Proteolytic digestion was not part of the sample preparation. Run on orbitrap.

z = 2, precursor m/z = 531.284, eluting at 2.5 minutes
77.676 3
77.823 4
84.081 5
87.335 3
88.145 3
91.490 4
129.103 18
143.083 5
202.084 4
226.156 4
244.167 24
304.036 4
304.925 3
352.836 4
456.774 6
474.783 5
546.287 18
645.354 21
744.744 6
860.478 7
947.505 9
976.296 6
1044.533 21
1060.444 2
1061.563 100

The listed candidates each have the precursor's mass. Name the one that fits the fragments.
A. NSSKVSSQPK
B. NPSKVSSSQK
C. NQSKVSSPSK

It is A, NSSKVSSQPK. Per candidate, the matched b and y ions number 6 for A, 1 for B and 1 for C.

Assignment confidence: 0.99
Peak labels: 1061.563 [precursor], 244.167 [y2], 645.354 [y6], 546.287 [y5], 129.103 [y1-H2O], 947.505 [y9], 860.478 [y8], 84.081 [K-NH3 immonium], 226.156 [y2-H2O], 202.084 [b2]